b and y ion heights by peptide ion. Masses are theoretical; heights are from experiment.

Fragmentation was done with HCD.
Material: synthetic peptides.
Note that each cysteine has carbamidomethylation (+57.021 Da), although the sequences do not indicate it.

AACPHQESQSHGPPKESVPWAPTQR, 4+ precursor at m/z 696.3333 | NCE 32
143.081 5 b2
175.119 8 y1
251.143 15 y4^2
303.112 18 b3
404.225 5 y3
428.227 77 y7^2
501.278 67 y4
537.224 5 b5
572.315 58 y5
581.262 5 b16^3
610.273 5 b17^3
617.257 2 b11^2
643.295 5 b18^3
645.768 8 b12^2
665.282 8 b6
694.294 5 b13^2
742.820 2 b14^2
746.899 5 y13^2
758.394 43 y6
761.352 5 b21^3
775.410 2 y14^2
794.325 5 b7
806.868 10 b15^2
827.407 10 y22^3
855.447 100 y7
871.389 8 b16^2
887.455 8 y16^2
914.905 5 b17^2
964.439 15 b18^2
1009.416 2 b9
1096.448 5 b10
1233.507 2 b11
1290.528 5 b12

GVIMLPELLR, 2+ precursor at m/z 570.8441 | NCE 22
157.097 4 b2
175.119 4 y1
270.181 29 b3
370.737 5 y6^2
401.222 23 b4
492.799 21 y8^2
514.306 30 b5
627.382 100 y5
740.466 34 y6
871.507 48 y7
984.591 13 y8

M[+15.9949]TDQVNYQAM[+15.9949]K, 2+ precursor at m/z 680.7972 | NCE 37
147.113 30 y1
249.090 100 b2
294.148 72 y2
364.117 33 b3
365.185 87 y3
492.176 31 b4
493.244 32 y4
499.242 3 y8^2
591.244 11 b5
656.307 33 y5
705.287 5 b6
770.350 53 y6
868.351 3 b7
869.419 22 y7
997.477 6 y8
1112.504 8 y9
1213.552 2 y10

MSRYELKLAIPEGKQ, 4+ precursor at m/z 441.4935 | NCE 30
147.076 25 y1
219.080 1 b2
275.171 9 y2
279.648 100 y5^2
332.193 34 y3
334.147 4 b5^2
364.867 2 b9^3
366.229 2 y10^3
375.181 2 b3
454.737 8 b7^2
461.235 26 y4
492.298 3 y9^2
511.279 24 b8^2
546.797 59 b9^2
558.288 68 y5
603.339 11 b10^2
667.287 12 b5
716.387 6 b12^2
780.371 25 b6
908.466 8 b7
1021.550 2 b8

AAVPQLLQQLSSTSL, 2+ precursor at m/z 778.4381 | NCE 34
132.102 31 y1
143.081 48 b2
219.134 98 y2
242.150 65 b3
320.182 18 y3
339.203 100 b4
407.214 6 y4
467.261 14 b5
494.246 7 y5
580.345 73 b6
607.330 6 y6
693.429 23 b7
735.388 5 y7
821.488 42 b8
949.547 19 b9
1062.631 7 b10
1149.663 2 b11
1314.726 6 y12

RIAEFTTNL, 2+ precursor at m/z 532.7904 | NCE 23
132.102 25 y1
246.145 57 y2
341.230 7 b3
347.193 17 y3
359.698 27 b6^2
448.240 9 y4
467.243 7 b8^2
470.272 26 b4
617.341 55 b5
718.388 87 b6
819.436 100 b7
933.479 69 b8

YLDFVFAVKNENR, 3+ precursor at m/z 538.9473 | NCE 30
175.119 9 y1
277.155 13 b2
289.162 9 y2
330.675 2 y5^2
380.209 2 y6^2
392.182 6 b3
415.728 6 y7^2
418.204 2 y3
489.262 24 y8^2
532.247 16 y4
538.796 28 y9^2
612.330 21 y10^2
660.342 20 y5
669.844 100 y11^2
726.386 33 y12^2
759.411 14 y6
830.448 19 y7
977.516 22 y8
1076.585 3 y9

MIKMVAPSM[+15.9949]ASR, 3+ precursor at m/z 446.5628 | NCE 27
175.119 7 y1
240.615 2 y4^2
245.132 10 b2
262.151 7 y2
332.658 100 y6^2
333.188 16 y3
337.690 2 b6^2
368.176 10 y7^2
373.227 5 b3
386.216 2 b7^2
480.223 25 y4
503.250 25 b9^2
504.267 15 b4
538.769 8 b10^2
547.278 31 y10^2
567.255 47 y5
603.336 16 b5
603.820 6 y11^2
664.308 56 y6
674.373 32 b6
735.345 8 y7
834.414 4 y8
858.458 1 b8
965.454 5 y9

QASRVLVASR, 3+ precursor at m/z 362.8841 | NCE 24
175.119 19 y1
216.632 6 y4^2
262.151 13 y2
333.188 81 y3
400.759 4 y7^2
432.257 100 y4
444.275 43 y8^2
479.793 38 y9^2
542.305 4 b5
545.341 17 y5
644.409 4 y6

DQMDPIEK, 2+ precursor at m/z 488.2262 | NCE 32
147.113 17 y1
243.650 1 y4^2
244.093 48 b2
276.155 27 y2
375.133 2 b3
389.239 5 y3
486.292 100 y4
490.160 2 b4
601.319 29 y5
732.360 51 y6